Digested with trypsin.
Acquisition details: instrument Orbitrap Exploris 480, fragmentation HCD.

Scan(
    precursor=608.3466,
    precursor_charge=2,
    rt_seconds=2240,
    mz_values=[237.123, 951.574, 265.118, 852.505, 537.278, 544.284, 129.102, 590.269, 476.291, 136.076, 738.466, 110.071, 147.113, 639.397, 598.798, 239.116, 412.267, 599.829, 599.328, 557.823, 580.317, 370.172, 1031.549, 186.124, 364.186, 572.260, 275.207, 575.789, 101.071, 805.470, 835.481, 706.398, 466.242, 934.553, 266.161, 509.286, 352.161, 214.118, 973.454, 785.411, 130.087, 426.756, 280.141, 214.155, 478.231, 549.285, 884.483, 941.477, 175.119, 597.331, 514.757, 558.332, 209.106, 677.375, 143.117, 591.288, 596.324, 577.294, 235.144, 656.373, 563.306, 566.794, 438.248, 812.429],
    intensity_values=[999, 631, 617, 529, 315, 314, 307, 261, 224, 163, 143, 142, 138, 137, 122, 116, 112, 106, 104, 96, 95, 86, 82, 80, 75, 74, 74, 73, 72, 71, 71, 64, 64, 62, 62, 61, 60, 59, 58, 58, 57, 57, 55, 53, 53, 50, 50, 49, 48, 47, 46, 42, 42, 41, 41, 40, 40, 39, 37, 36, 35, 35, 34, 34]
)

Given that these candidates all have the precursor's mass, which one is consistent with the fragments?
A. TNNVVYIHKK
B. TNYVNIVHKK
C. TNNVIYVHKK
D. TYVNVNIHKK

Answer: D, TYVNVNIHKK.

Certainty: 99%
Ion assignments: y1 (147.11), y2 (275.21), y3 (412.27), y5 (639.40), y6 (738.47), y7 (852.51), y7(2+) (426.76), y8 (951.57), y8(2+) (476.29), y9(2+) (557.82), b2 (265.12), b3 (364.19), b4 (478.23), b5 (577.29), b8 (941.48), y1-H2O (129.10), y1-NH3 (130.09), y7-NH3 (835.48), y8-NH3 (934.55), a2 (237.12), p-NH3(2+) (599.83), internal VN-CO (186.12), internal VN (214.12), internal HK (266.16), imm(H) (110.07), imm(Y) (136.08)